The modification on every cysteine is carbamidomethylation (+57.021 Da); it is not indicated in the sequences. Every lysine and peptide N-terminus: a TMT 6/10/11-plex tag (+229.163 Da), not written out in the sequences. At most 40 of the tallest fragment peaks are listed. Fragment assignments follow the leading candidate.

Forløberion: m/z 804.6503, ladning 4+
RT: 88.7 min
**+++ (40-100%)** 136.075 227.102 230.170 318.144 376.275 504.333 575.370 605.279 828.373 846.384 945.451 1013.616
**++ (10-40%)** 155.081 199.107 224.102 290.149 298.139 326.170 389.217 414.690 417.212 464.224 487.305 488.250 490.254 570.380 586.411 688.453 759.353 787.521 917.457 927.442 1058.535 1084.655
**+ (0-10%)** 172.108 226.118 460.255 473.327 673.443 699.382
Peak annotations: 376.275 y1+ +K, 504.333 y2+ +Q, 575.370 y3+ +A, 688.453 y4+ +L, 787.521 y5+ +V, 1013.616 y7+ +PE, 1084.655 y8+ +A, 490.254 b2+ +ME, 605.279 b3+ +D, 759.353 b5+ +PG, 846.384 b6+ +S, 945.451 b7+ +V, 1058.535 b8+ +L, 487.305 y2-NH3+, 828.373 b6-H2O+, 927.442 b7-H2O+, 917.457 a7+, 155.081 int PG, 199.107 int PE-CO, 227.102 int PE, 298.139 int APE, 318.144 int PGY, 326.170 int PEV, 417.212 int PGYV, 488.250 int PGYVA, 136.075 immonium Y, 230.170 cleaved tag
Assignment: MEDPGSVLSTACGT[+79.9663]PGYVAPEVLAQK
Certainty: 0.50
Alternatives: MEDPGSVLS[+79.9663]TACGTPGYVAPEVLAQK, probability 0.25; MEDPGSVLST[+79.9663]ACGTPGYVAPEVLAQK, probability 0.20; MEDPGSVLSTACGTPGY[+79.9663]VAPEVLAQK, probability 0.05
Positional isomers that this scan does not fully resolve.
Protein: Calcium/calmodulin-dependent protein kinase type 1 (CAMK1, Q14012); Protein positions: 168-193; Species: Homo sapiens; Measured neutral mass: 3214.572 Da

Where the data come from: Source organism: Homo sapiens. enzyme=trypsin. The experiment used Q Exactive as its mass spectrometer.